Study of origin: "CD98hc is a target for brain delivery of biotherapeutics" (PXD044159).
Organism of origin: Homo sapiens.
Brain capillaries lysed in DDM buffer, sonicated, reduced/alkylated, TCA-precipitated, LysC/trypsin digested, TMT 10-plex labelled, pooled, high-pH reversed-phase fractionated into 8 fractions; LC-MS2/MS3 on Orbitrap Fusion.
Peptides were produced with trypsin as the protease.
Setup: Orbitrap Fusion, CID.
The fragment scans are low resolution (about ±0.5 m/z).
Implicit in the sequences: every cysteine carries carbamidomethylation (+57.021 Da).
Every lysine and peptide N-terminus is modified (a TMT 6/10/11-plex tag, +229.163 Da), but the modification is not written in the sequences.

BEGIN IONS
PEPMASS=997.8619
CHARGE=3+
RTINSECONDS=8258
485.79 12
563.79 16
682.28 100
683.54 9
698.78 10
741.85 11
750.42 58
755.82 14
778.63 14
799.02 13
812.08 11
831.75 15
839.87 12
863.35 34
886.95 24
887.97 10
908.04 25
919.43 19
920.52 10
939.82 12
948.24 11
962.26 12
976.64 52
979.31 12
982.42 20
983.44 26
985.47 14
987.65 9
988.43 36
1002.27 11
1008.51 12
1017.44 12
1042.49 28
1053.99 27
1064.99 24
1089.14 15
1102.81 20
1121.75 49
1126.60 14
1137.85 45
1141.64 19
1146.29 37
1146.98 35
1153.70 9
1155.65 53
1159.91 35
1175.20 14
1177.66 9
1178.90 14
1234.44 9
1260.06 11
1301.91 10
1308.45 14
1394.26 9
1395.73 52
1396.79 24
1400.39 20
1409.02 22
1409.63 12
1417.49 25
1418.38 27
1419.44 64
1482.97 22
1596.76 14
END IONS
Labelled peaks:
| m/z | ion |
|---|---|
| 682.28 | y(6) |
| 698.78 | y(11)^2 |
| 741.85 | y(12)^2 |
| 750.42 | b(4) |
| 755.82 | b(11)^2 |
| 799.02 | y(13)^2 or b(12)^2 |
| 863.35 | b(5) |
| 908.04 | y(15)^2 |
| 976.64 | b(6) |
| 1008.51 | y(17)^2 |
| 1064.99 | y(18)^2 |
| 1121.75 | y(19)^2 |
| 1126.60 | y(8) |
| 1155.65 | b(17)^2 |
| 1177.66 | b(8) |
| 1308.45 | y(22)^2 |
| 1395.73 | b(10) |
| 1396.79 | b(10) M+1 |
| 1400.39 | b(22)-H2O^2 |
| 1409.63 | b(22)^2 |
| 1482.97 | y(12) |
| 1596.76 | b(12) |
Rank 1: FEEDIINSMSNSPATSKPPVTLR
Estimated confidence: 0.99
Calculated monoisotopic mass: 2990.5789 Da
Error: -5.0 ppm
Explained intensity: 44%
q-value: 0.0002
Protein match: Poly(rC)-binding protein 3 (PCBP3, P57721)
Protein positions: 111-133
Species: Homo sapiens
Order not shown by the fragments: E2-D4, N7-S8, M9-S10, P13-T15, S16-K17, P18-L22